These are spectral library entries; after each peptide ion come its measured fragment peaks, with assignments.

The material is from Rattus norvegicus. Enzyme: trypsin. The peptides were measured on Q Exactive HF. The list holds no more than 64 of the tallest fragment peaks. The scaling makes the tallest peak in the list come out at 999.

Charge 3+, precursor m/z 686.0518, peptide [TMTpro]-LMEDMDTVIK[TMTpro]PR
110.071 337
120.081 180
136.076 123
175.119 171 y1
230.171 159
233.181 72
246.156 60
255.145 76 y2-17
272.172 170 y2
305.214 223 intact tag
323.225 115
388.288 114
390.304 121 a1
418.299 380 b1
440.283 65
451.320 133
461.304 78
549.339 117 b2
555.358 289
668.441 49
678.381 85 b3
701.372 90
704.474 83 y3
793.409 356 b4
817.559 183 y4
857.539 125
861.551 55
862.554 138
916.626 96 y5
924.448 64 b5
1017.674 519 y6
1039.476 232 b6
1104.608 141
1108.623 135
1122.513 64 b7-18
1132.701 145 y7
1140.523 87 b7
1203.600 60
1239.595 60 b8
1256.584 66
1263.742 308 y8
1352.685 80 b9
1378.770 180 y9
1387.621 85
1483.735 126
1507.813 206 y10
1638.852 384 y11
1671.859 70
1717.846 121
1723.867 67
1728.881 76
1735.869 445
1741.895 157
1743.902 72
1745.903 434
1751.936 57
1763.862 62
1769.891 57
1774.902 92
1878.993 85
1881.994 79
1895.005 473
1900.020 999
2056.144 612 p
Certainty: 0.99

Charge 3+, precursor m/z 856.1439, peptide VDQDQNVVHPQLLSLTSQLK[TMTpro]
110.071 209 immonium H
120.081 120
136.076 163
138.055 63
169.097 59
173.129 60 LS-28 internal
175.119 102
187.108 59 a2
201.124 58 LS internal
215.103 84 b2
216.098 82 SQ internal
226.119 94 PQ internal
230.170 126
235.119 50 HP internal
244.093 149 DQ internal
305.215 110 intact tag
323.225 175
339.203 105 PQL internal
343.162 69 b3
359.120 65 DQD internal
388.289 77
451.321 999 y1
452.285 114 PQLL internal
457.205 49 DQNV internal
548.374 59
564.405 668 y2
565.368 71
568.237 56 b5-18
675.438 121 y3-17
683.263 55 b6-17
692.464 217 y3
694.409 185
700.291 78 b6
757.438 52
762.471 52 y4-17
765.448 135
779.496 479 y4
782.333 49 b7-17
799.359 89 b7
822.471 83
823.374 99
833.448 262
880.544 340 y5
950.530 203
970.543 53
991.465 156
993.627 61 y6
996.513 275
1007.493 55 a9
1035.486 162 b9
1080.661 125 y7
1193.748 49 y8
1260.596 85 b11
1345.692 70 a12
1373.683 126 b12
1486.769 66 b13
1531.941 89 y11
1555.788 67 b14-18
1569.791 62
1573.801 70 b14
1712.002 225
2409.279 66
3109.557 56
3264.691 58
Certainty: 0.99

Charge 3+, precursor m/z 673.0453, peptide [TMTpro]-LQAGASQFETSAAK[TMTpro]
110.071 322
120.081 603 immonium F
136.076 190
159.076 49 AS internal
171.076 90
175.119 51
195.076 47
198.087 96 SQ-18 internal
213.087 65
216.098 156 SQ internal
226.119 36
230.170 166
231.113 50
233.180 71
242.114 47
249.124 51 FE-28 internal
269.125 40
277.118 148 FE internal
305.215 169 intact tag
323.225 281
360.155 48 FET-18 internal
378.166 36 FET internal
388.288 80
390.304 56 a1
416.254 55
418.299 253 b1
440.283 43
451.320 748 y1
465.245 41
473.770 44
517.364 49
522.357 931 y2
546.358 481 b2
548.374 133
574.386 43
593.395 403 y3
617.395 477 b3
631.410 193
659.401 76
680.427 361 y4
693.356 123
717.459 117 a5
730.443 63
745.453 999 b5
761.409 50
763.465 40 y5-18
781.475 305 y5
794.474 97
804.489 73 a6
814.475 269 b6-18
829.512 53
832.485 491 b6
849.513 89
910.518 119 y6
932.553 73 a7
942.534 252 b7-18
960.544 553 b7
964.545 46
1057.585 57 y7
1107.612 305 b8
1188.693 36
1236.653 65 b9
1344.811 58
3051.863 40
Certainty: 0.99